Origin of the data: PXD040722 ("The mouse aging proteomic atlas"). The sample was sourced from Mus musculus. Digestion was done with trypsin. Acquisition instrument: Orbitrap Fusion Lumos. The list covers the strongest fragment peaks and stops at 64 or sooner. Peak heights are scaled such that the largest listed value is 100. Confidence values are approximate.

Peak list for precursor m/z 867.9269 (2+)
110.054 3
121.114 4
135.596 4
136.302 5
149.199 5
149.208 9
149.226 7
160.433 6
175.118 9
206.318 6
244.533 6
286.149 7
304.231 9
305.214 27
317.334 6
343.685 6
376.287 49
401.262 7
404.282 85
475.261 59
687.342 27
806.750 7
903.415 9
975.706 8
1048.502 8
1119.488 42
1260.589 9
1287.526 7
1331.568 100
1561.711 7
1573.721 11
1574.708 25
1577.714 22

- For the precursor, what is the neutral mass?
  Multiplying (m/z − 1.00728) by 2 gives a neutral mass of 1733.839 Da.

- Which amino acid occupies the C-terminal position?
  R, that is, arginine.

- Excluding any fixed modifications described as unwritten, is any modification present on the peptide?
  Modified: yes (a TMTpro tag on the N-terminus).

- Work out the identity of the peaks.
  y1 +R at 175.12 | y4 +TAQ at 475.26 | y6 +PD at 687.34 | y8 +SE at 903.42 | y10 +SE at 1119.49 | y12 +PD at 1331.57 | b1 +(+304.21)-V at 404.28 | b7 at 1048.50 | b9 +PD at 1260.59 | y2-NH3 at 286.15 | a1 at 376.29 | cleaved tag at 305.21

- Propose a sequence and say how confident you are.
  (+304.21)-VPDSESEPDTAQR 99%

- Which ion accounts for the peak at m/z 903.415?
  The signal at m/z 903.415 corresponds to y8, namely the last 8 residues (SEPDTAQR), charge 1+.

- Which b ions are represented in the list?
  b1, b7 and b9.

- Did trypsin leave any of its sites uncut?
  No, none.